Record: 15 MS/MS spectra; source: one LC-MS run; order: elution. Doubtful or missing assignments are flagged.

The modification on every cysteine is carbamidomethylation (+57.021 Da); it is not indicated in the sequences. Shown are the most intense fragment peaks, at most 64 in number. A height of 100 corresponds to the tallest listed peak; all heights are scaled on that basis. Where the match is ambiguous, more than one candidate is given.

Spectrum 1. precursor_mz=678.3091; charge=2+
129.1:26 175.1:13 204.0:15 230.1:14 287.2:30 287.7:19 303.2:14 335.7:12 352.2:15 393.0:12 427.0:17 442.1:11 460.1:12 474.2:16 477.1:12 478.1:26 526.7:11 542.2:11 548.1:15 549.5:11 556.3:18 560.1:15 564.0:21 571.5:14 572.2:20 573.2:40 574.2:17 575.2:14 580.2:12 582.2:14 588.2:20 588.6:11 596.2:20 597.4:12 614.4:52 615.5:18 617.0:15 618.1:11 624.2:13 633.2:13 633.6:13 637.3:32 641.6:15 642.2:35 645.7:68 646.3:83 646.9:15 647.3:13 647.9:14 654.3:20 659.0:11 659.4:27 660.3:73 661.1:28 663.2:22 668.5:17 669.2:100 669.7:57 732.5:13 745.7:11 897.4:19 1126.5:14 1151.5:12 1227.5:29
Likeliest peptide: KTTQSGQ(deam)M(ox)SGEGK
Certainty: likely, 75%
Other candidates: KTTQ(deam)SGQM(ox)SGEGK (unlikely, 20%)
Precursor neutral mass: 1354.604 Da
Interpreted peaks under the best match: 669.2 [precursor-H2O^2], 614.4 [y12^2], 1227.5 [y12], 129.1 [y1-H2O], 897.4 [y9], 204.0 [y2], 1126.5 [y11], 230.1 [b2], 303.2 [a3], 732.5 [b7], 624.2 [y6], 477.1 [y5], 442.1 [b4-NH3]

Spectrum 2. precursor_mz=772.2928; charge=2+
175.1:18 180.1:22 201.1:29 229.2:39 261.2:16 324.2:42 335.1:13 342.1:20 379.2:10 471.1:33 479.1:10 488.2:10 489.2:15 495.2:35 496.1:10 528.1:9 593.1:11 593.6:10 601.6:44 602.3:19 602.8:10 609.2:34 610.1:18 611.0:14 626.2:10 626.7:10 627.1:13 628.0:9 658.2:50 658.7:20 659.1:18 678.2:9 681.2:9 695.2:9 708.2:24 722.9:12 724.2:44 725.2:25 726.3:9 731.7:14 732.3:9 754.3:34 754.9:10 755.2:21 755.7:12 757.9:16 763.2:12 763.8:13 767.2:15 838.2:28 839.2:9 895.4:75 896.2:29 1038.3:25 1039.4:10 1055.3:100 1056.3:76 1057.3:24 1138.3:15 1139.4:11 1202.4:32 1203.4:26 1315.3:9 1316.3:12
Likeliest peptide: EVLM(ox)CGNNN(deam)CCR
Certainty: possible, 55%
Other candidates: EVLM(ox)CGNN(deam)NCCR (unlikely, 30%); EVLM(ox)CGN(deam)NNCCR (unlikely, 10%)
Precursor neutral mass: 1542.571 Da
Interpreted peaks under the best match: 1055.3 [y8], 1056.3 [y8 iso1], 895.4 [y7], 658.2 [y10^2], 724.2 [y5], 601.6 [y9^2], 324.2 [b3-H2O], 229.2 [b2], 495.2 [y3], 1202.4 [y9], 201.1 [a2], 896.2 [y7 iso1], 838.2 [y6], 1203.4 [y9 iso1], 725.2 [y5 iso1], 1038.3 [y8-NH3], 342.1 [b3], 175.1 [y1], 489.2 [b4], 335.1 [y2], 763.2 [precursor-H2O^2], 1039.4 [y8-NH3 iso1], 496.1 [y3 iso1], 839.2 [y6 iso1], 528.1 [y8^2], 1315.3 [y10]

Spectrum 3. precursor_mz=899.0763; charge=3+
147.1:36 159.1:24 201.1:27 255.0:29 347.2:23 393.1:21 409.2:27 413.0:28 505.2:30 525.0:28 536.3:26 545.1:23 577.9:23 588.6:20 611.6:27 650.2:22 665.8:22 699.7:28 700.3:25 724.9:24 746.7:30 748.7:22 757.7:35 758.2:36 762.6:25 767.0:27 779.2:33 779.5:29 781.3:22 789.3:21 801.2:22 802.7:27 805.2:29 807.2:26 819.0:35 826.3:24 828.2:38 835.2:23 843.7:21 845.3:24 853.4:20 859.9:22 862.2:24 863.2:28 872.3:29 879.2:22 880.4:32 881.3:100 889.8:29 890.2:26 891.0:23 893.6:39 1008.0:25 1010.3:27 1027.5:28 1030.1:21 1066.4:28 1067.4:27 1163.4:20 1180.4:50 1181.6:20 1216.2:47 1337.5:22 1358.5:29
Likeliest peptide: AKHTQESCETWGVNGETGTLVDM(ox)K isolated at M+1
Certainty: likely, 75%
Other candidates: AKHTQESCETWGVN(deam)GETGTLVDM(ox)K (unlikely, 10%)
Precursor neutral mass: 2694.207 Da (M+1 peak)
Interpreted peaks under the best match: 1180.4 [y11], 147.1 [y1], 758.2 [b13^2], 779.2 [y7], 880.4 [y8], 505.2 [y9^2], 1358.5 [b11], 1066.4 [y10], 409.2 [y3], 536.3 [b9^2], 159.1 [Imm-W], 801.2 [b22^3], 843.7 [b15^2], 1163.4 [y11-NH3], 1181.6 [y11 iso1]

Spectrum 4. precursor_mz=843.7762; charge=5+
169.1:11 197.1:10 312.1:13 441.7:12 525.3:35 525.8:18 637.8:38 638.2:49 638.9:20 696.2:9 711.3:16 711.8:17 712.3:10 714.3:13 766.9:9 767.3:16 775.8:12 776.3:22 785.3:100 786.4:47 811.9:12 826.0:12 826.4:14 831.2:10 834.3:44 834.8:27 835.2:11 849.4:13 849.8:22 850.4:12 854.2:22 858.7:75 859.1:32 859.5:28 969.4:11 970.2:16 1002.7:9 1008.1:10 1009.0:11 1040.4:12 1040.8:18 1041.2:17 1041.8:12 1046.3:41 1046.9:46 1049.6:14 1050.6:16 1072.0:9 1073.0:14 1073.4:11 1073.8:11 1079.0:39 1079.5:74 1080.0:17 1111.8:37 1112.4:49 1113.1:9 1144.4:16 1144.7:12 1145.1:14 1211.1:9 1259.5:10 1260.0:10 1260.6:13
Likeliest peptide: GSGEKPASAPVDDTESLHS(ph)QGEEEFEM(ox)PQPPHGHVLHR
Certainty: unlikely, 35%
Other candidates: GSGEKPASAPVDDTES(ph)LHSQGEEEFEM(ox)PQPPHGHVLHR (unlikely, 30%); GSGEKPASAPVDDT(ph)ESLHSQGEEEFEM(ox)PQPPHGHVLHR (unlikely, 10%)
Precursor neutral mass: 4213.845 Da
Interpreted peaks under the best match: 785.3 [b9], 638.2 [y11^2], 786.4 [b9 iso1], 1079.0 [y27^3], 1111.8 [y28^3 or y29-H3PO4^3], 525.3 [y9^2], 859.1 [y21^3], 1040.8 [y26^3], 711.3 [b21^3 or y12^2], 767.3 [b9-H2O], 1144.4 [y29^3], 1049.6 [y9], 312.1 [y2], 714.3 [b8], 441.7 [b10^2], 1259.5 [b24^2]

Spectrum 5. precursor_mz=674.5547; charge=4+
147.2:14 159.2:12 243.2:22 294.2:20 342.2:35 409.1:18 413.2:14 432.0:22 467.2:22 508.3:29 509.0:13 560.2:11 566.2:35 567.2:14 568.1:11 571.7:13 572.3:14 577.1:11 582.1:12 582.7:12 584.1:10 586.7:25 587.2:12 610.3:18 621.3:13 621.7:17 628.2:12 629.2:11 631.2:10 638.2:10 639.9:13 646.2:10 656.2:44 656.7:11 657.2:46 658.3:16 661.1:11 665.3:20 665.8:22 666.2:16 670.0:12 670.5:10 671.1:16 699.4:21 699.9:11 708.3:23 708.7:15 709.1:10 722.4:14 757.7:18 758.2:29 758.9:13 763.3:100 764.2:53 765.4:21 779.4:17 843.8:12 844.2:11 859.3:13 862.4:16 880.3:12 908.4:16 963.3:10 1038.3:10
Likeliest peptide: AKHTQESCETWGVN(deam)GETGTLVDM(ox)K
Certainty: likely, 70%
Other candidates: AKHTQ(deam)ESCETWGVNGETGTLVDM(ox)K (unlikely, 5%)
Precursor neutral mass: 2694.190 Da
Interpreted peaks under the best match: 763.3 [b21^3], 566.2 [b5], 758.2 [b13^2], 508.3 [y4], 586.7 [b10^2], 708.3 [b12^2], 294.2 [y2], 409.1 [y3], 779.4 [y7], 862.4 [y8-H2O], 908.4 [b16^2], 567.2 [b5 iso1], 722.4 [y6], 147.2 [y1], 621.3 [y5], 880.3 [y8], 843.8 [b15^2], 159.2 [Imm-W]

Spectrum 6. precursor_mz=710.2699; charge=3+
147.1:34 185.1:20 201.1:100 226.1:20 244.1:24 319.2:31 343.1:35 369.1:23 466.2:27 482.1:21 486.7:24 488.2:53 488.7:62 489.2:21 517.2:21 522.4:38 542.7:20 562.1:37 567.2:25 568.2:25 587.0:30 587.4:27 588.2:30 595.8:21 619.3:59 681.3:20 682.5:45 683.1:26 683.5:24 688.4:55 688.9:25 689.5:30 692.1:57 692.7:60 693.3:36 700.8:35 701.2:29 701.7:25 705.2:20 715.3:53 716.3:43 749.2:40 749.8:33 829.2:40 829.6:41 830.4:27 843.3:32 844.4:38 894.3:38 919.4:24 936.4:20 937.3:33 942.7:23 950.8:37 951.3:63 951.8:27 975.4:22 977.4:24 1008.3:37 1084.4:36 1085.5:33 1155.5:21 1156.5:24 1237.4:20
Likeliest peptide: DINECLM(ox)NN(deam)GGCDHFCR
Certainty: probable, 85%
Other candidates: DINECLM(ox)N(deam)NGGCDHFCR (unlikely, 10%)
Monoisotopic mass: 2127.7867 Da
Error: +0.6 ppm
Precursor neutral mass: 2127.788 Da
Interpreted peaks under the best match: 201.1 [a2], 951.3 [y7], 692.7 [y11^2], 619.3 [y4 or y10^2], 829.6 [y13^2], 749.2 [y12^2], 894.3 [y6], 950.8 [y15^2], 1008.3 [y8], 562.1 [y9^2], 343.1 [b3], 482.1 [y3], 1237.4 [y10]

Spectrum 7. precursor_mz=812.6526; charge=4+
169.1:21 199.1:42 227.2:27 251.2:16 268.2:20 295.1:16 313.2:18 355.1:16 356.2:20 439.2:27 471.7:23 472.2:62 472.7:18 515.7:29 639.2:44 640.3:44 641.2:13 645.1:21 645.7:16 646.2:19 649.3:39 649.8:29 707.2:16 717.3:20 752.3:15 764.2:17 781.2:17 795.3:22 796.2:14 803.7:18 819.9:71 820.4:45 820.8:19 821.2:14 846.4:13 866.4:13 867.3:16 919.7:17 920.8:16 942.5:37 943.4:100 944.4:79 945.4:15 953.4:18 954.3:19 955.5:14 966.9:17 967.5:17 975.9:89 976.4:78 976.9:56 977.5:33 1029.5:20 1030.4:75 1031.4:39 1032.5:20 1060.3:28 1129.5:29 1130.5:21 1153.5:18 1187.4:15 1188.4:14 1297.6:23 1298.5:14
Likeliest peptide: LHDDEAM(ox)ETEKPLLPSQPAVSPQ(deam)ASTPVSR
Certainty: probable, 85%
Monoisotopic mass: 3246.5714 Da
Error: +3.0 ppm
Precursor neutral mass: 3246.581 Da
Interpreted peaks: 943.4 [y9], 975.9 [b17^2], 1030.4 [y10], 819.9 [b14^2], 472.2 [y9^2], 1031.4 [y10 iso1], 1129.5 [y11], 515.7 [y10^2], 1060.3 [b19^2], 1297.6 [y13], 1130.5 [y11 iso1], 717.3 [y7], 1153.5 [b21^2], 966.9 [y19^2 or b17-H2O^2], 251.2 [b2], 707.2 [b19^3 or b12^2], 1187.4 [b10], 1188.4 [b10 iso1], 846.4 [y8]

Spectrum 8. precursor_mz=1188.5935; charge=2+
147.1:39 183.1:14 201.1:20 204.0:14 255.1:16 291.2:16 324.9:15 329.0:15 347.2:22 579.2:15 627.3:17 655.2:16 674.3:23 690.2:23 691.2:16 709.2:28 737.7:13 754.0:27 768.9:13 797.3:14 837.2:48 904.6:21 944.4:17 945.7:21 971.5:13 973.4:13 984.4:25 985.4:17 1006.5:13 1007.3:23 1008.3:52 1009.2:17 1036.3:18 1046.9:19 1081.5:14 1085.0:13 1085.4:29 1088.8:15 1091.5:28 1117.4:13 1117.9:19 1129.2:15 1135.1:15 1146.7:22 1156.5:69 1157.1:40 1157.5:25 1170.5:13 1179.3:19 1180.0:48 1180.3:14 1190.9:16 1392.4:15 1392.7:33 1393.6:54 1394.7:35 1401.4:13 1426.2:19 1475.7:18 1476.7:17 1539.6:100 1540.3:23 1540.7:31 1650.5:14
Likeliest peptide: LPIGNTIQPSQAATFM(ox)N(deam)DAIEK
Certainty: unlikely, 30%
Precursor neutral mass: 2375.172 Da
Interpreted peaks: 1539.6 [y14], 1156.5 [y10], 837.2 [y7], 147.1 [y1], 1392.7 [b14], 1085.4 [y9], 709.2 [b7], 984.4 [y8], 690.2 [y6], 985.4 [y8 iso1], 579.2 [b6-NH3], 183.1 [a2]

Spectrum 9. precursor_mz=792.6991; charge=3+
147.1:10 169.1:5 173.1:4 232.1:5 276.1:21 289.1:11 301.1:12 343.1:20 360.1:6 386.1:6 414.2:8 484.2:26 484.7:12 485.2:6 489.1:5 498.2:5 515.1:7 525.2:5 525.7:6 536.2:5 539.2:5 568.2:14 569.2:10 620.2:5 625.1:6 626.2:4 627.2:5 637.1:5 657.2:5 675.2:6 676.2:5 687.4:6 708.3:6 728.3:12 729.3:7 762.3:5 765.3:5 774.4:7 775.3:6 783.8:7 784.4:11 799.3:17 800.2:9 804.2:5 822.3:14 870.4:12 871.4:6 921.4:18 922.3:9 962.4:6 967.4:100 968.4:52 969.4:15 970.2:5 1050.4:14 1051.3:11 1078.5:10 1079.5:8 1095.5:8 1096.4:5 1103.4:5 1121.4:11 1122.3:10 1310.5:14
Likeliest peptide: N(deam)GQITCFVEACQPAACPQPVK
Certainty: confident, 99%
Monoisotopic mass: 2375.0708 Da
Error: +2.0 ppm
Precursor neutral mass: 2375.075 Da
Interpreted peaks: 967.4 [y9], 968.4 [y9 iso1], 484.2 [y9^2], 343.1 [y3], 921.4 [b8], 799.3 [y7], 568.2 [y5], 822.3 [b7], 1050.4 [b9], 870.4 [y8], 301.1 [b3], 728.3 [y6 or y13^2], 1121.4 [b10], 1051.3 [b9 iso1], 1078.5 [y10-NH3], 147.1 [y1], 1122.3 [b10 iso1], 800.2 [y7 iso1], 922.3 [b8 iso1], 1095.5 [y10], 414.2 [b4], 1079.5 [y10-NH3 iso1], 515.1 [b5], 871.4 [y8 iso1], 675.2 [b6], 386.1 [a4], 804.2 [b7-H2O], 1103.4 [b10-H2O], 498.2 [b5-NH3], 657.2 [b6-H2O], 1096.4 [y10 iso1], 173.1 [b2]

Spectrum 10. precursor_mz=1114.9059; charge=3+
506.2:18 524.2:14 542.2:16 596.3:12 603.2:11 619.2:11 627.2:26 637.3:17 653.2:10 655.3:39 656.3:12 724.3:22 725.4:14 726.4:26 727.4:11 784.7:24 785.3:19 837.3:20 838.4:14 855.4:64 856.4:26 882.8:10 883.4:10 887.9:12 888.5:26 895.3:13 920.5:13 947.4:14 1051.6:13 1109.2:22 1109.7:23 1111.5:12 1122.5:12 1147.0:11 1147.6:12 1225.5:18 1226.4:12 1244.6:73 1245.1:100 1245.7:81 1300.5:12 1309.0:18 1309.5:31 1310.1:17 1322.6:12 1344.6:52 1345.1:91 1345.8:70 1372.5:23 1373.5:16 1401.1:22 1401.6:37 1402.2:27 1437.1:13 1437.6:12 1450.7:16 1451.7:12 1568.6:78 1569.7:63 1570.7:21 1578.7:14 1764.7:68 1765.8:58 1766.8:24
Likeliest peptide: KN(-nh3)GSTAIAEPVASLQKPVPVFGCIYEAQQEK
Certainty: likely, 70%
Precursor neutral mass: 3341.696 Da
Interpreted peaks: 1245.1 [y22^2], 1345.1 [y24^2], 1568.6 [y13], 1764.7 [y15], 855.4 [b9], 1569.7 [y13 iso1], 1765.8 [y15 iso1], 655.3 [b7], 1401.6 [y25^2], 1309.5 [y23^2], 627.2 [a7], 726.4 [b8], 888.5 [b18^2], 856.4 [b9 iso1], 1372.5 [y11], 1109.2 [precursor-H2O^3], 837.3 [b9-H2O], 1225.5 [y10], 637.3 [b7-H2O], 1373.5 [y11 iso1], 1450.7 [b15], 542.2 [b6], 947.4 [y16^2], 524.2 [b6-H2O], 1578.7 [b16], 1437.1 [y26^2], 895.3 [y7], 1051.6 [b11], 1322.6 [b14], 1451.7 [b15 iso1], 1111.5 [y19^2], 1226.4 [y10 iso1], 656.3 [b7 iso1], 1122.5 [b12], 727.4 [b8 iso1], 603.2 [y5], 1147.0 [y20^2], 883.4 [y15^2]

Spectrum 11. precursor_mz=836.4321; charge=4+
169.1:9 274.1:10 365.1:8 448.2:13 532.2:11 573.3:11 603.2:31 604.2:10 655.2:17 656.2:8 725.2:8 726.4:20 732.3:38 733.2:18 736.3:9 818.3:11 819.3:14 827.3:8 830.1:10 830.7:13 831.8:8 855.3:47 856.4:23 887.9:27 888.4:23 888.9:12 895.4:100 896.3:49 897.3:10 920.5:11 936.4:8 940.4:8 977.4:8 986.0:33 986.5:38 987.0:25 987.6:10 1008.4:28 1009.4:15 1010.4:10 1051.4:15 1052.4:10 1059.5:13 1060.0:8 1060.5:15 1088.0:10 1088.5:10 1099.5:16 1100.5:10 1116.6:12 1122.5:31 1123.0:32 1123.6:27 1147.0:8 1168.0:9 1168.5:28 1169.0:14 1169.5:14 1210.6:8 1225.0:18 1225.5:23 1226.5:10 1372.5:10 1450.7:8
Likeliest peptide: KN(-nh3)GSTAIAEPVASLQKPVPVFGCIYEAQQEK
Certainty: likely, 65%
Precursor neutral mass: 3341.699 Da
Interpreted peaks: 895.4 [y7], 896.3 [y7 iso1], 855.3 [b9], 732.3 [y6], 986.5 [b20^2], 603.2 [y5], 1122.5 [b12], 1168.5 [y9], 1008.4 [y8], 887.9 [b18^2], 1225.5 [y10], 856.4 [b9 iso1], 726.4 [b8], 733.2 [y6 iso1], 1225.0 [b24^2], 655.2 [b7], 1009.4 [y8 iso1], 1059.5 [b21^2], 448.2 [y7^2], 532.2 [y4], 1088.0 [b22^2], 1372.5 [y11], 1226.5 [y10 iso1], 604.2 [y5 iso1], 736.3 [y12^2], 1168.0 [b23^2], 656.2 [b7 iso1], 936.4 [b19^2], 1450.7 [b15], 1147.0 [y20^2], 827.3 [a9]

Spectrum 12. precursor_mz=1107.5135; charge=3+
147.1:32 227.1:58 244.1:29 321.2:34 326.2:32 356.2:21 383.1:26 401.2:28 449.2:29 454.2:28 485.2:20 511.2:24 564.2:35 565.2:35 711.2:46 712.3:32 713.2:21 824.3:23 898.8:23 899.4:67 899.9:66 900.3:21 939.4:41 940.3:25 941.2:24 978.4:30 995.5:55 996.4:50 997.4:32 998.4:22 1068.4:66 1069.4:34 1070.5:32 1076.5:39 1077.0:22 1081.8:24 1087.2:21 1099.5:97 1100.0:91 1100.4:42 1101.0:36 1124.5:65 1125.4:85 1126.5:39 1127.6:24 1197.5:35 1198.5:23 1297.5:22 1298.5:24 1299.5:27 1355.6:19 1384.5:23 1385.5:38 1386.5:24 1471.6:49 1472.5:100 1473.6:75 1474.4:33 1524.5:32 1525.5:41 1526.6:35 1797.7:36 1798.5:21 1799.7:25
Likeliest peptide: ELLEEGPQVQPSSEPEVSSTQ(deam)EDLFDQSSK
Certainty: likely, 80%
Other candidates: ELLEEGPQ(deam)VQPSSEPEVSSTQEDLFDQSSK (unlikely, 5%)
Precursor neutral mass: 3319.519 Da
Interpreted peaks under the best match: 1472.5 [y13], 1099.5 [y20^2], 1473.6 [y13 iso1], 899.4 [y16^2], 1068.4 [y9], 995.5 [b9], 711.2 [y6], 939.4 [y8], 1385.5 [y12], 1797.7 [y16], 564.2 [y5], 1197.5 [y10], 321.2 [y3], 1069.4 [y9 iso1], 147.1 [y1], 978.4 [b9-NH3], 449.2 [y4], 940.3 [y8 iso1], 1298.5 [y11], 1386.5 [y12 iso1], 824.3 [y7], 1198.5 [y10 iso1], 356.2 [b3], 1798.5 [y16 iso1], 485.2 [b4]

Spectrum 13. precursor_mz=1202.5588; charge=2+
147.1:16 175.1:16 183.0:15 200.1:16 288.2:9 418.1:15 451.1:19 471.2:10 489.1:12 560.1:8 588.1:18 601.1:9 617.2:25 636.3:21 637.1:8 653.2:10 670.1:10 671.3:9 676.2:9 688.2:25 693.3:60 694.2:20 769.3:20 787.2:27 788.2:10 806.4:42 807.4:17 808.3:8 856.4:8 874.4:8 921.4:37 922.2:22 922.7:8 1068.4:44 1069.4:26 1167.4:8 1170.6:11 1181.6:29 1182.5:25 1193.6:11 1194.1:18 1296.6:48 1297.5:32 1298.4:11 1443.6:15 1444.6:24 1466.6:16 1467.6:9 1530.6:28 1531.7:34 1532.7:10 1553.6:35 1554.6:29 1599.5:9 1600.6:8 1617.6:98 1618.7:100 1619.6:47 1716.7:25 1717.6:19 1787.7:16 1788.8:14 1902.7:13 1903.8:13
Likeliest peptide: AQSSQDAVSSM(ox)N(deam)LFDLGGQYLR
Certainty: probable, 95%
Monoisotopic mass: 2403.1013 Da
Error: +0.7 ppm
Precursor neutral mass: 2403.103 Da
Interpreted peaks: 1618.7 [y14 iso1], 1617.6 [y14], 693.3 [y6], 1296.6 [y11], 1068.4 [y9], 806.4 [y7], 921.4 [y8], 1297.5 [y11 iso1], 1181.6 [y10], 1530.6 [y13], 787.2 [b8], 1069.4 [y9 iso1], 688.2 [b7], 617.2 [b6], 1716.7 [y15], 1182.5 [y10 iso1], 922.2 [y8 iso1], 636.3 [y5], 694.2 [y6 iso1], 769.3 [b8-H2O], 1717.6 [y15 iso1], 451.1 [y3], 807.4 [y7 iso1], 1466.6 [b14-NH3], 175.1 [y1], 1787.7 [y16], 200.1 [b2], 1443.6 [y12], 183.0 [b2-NH3], 1788.8 [y16 iso1], 1902.7 [y17], 1903.8 [y17 iso1], 1193.6 [precursor-H2O^2], 788.2 [b8 iso1], 670.1 [b7-H2O], 288.2 [y2], 676.2 [y6-NH3], 1467.6 [b14-NH3 iso1], 1167.4 [y21^2], 874.4 [b9], 856.4 [b9-H2O]

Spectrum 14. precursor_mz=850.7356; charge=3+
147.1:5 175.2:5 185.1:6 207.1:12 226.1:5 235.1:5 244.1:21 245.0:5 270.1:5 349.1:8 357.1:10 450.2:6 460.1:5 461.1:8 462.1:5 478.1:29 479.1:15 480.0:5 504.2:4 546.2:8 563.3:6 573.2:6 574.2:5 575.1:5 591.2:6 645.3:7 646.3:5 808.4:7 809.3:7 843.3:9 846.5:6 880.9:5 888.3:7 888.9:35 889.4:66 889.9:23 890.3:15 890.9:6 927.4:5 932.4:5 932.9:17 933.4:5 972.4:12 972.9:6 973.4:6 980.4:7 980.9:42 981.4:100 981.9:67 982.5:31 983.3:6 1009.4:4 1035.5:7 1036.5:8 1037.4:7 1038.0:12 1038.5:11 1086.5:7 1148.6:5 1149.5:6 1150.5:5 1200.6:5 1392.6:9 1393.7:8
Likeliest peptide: SFNEIPSPGDNGWLN(deam)LYHFWR
Certainty: possible, 40%
Other candidates: SFNEIPSPGDN(deam)GWLNLYHFWR (possible, 40%)
Precursor neutral mass: 2549.185 Da
Interpreted peaks under the best match: 980.9 [y16^2], 888.9 [y14^2], 478.1 [b4], 207.1 [a2], 1392.6 [y10], 1393.7 [y10 iso1], 1036.5 [y7], 349.1 [b3], 808.4 [y5], 645.3 [y4], 591.2 [b5], 563.3 [a5], 573.2 [b5-H2O], 450.2 [a4], 235.1 [b2], 175.2 [y1], 460.1 [b4-H2O]

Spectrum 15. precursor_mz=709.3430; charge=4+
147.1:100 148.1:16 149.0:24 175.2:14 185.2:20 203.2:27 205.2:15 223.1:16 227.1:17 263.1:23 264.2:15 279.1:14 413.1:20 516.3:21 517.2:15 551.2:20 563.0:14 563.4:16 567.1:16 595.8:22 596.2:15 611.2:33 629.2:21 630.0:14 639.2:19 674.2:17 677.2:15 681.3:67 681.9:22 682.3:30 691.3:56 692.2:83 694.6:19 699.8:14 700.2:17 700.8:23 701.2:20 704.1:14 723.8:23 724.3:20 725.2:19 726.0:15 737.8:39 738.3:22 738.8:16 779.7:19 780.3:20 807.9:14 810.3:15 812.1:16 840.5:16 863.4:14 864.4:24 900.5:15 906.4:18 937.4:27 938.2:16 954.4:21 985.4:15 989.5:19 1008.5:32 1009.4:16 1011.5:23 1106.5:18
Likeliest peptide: not identified
Precursor neutral mass: 2833.343 Da

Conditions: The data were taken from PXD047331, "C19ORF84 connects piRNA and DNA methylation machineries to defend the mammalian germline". The sample analysed here came from Mus musculus. Proteins were proteolysed with trypsin. Instrument used: Orbitrap Fusion Lumos. Fragmentation used: HCD. Fragment masses are of low resolution, good to about 0.5 m/z.